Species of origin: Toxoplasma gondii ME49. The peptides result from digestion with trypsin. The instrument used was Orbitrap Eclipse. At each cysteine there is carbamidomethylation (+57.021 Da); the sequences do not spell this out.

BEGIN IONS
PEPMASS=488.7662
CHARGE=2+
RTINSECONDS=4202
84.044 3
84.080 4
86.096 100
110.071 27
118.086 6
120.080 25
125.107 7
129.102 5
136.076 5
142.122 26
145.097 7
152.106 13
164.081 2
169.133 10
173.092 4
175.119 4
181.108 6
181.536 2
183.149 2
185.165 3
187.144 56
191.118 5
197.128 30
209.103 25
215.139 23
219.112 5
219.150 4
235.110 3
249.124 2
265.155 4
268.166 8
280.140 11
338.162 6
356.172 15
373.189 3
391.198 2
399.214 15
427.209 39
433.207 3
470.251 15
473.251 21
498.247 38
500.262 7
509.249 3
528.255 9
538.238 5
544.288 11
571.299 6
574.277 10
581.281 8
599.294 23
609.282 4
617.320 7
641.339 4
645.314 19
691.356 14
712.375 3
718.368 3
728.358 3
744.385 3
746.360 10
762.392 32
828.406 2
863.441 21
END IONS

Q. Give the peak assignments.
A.
- 118.086: y1 +V
- 265.155: y2 +F
- 473.251: y4 +HA
- 544.288: y5 +A
- 691.356: y6 +F
- 762.392: y7 +A
- 863.441: y8 +T
- 215.139: b2 +LT
- 641.339: b6
- 712.375: b7 +A
- 197.128: b2-H2O
- 268.166: b3-H2O
- 187.144: a2
- 145.097: TA-CO internal
- 173.092: TA internal
- 181.108: AH-CO internal
- 191.118: AF-CO internal
- 209.103: AH internal
- 219.112: AF internal
- 280.140: AHA internal
- 356.172: FAH internal
- 391.198: TAFA internal
- 427.209: AFAH internal
- 86.096: imm L/I
- 110.071: imm H
- 120.080: imm F

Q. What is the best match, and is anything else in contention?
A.
* LTAFAHAFV (0.99)

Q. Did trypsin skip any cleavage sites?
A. Missed sites: 0.

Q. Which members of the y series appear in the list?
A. y1, y2, y4, y5, y6, y7 and y8.